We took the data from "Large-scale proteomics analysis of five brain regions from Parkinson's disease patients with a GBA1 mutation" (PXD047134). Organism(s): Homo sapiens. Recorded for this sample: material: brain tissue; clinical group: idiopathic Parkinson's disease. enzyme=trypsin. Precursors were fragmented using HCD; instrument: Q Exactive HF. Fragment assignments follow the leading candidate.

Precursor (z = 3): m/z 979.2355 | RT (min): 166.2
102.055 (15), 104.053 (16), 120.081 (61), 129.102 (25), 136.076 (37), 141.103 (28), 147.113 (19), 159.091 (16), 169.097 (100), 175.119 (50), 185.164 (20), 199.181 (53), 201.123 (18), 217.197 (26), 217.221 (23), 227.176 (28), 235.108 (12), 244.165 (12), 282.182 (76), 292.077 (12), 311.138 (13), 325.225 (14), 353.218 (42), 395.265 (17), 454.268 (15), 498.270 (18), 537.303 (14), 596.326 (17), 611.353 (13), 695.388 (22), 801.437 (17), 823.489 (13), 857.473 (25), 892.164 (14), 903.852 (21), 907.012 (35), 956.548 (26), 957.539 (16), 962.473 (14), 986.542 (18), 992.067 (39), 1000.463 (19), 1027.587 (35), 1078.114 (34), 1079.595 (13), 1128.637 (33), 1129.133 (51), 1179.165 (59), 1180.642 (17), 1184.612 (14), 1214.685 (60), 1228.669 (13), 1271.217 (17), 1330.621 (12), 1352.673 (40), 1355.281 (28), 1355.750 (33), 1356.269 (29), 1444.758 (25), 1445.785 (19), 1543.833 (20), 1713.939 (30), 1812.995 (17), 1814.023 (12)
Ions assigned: y(1) (175.12), y(5) (596.33), y(6) (695.39), y(7) (823.49), y(8) (986.54), y(10) (1228.67), y(12) (1444.76), y(13) (1543.83), y(15) (1713.94), y(15)^2 (857.47), y(16) (1813.00), y(16)^2 (907.01), y(17)^2 (956.55), y(18)^2 (992.07), y(19)^2 (1027.59), y(20)^2 (1078.11), y(21)^2 (1128.64), y(22)^2 (1179.17), y(23)^2 (1214.69), y(24)^2 (1271.22), y(26)^2 (1355.28), b(2) (227.18), b(4) (395.27), a(2) (199.18), PA-CO internal (141.10), PA internal (169.10), IPA internal (282.18), PAIA internal (353.22), PAIAT internal (454.27), imm. E (102.06), imm. Y (136.08), y(21)^2 M+1 (1129.13)
Best candidate: IIPAIATTTAAVVGLVCLELYKVVQGHR (99%)
Calculated monoisotopic mass: 2934.6729 Da; Mass error: +4.0 ppm; Matched intensity: 63%; Source protein: Ubiquitin-like modifier-activating enzyme 1 (UBA1, P22314); Location: 890-917; Residues whose order the peaks leave open: P3-A4, G14-L15, C17-L18, E19-L20, V24-H27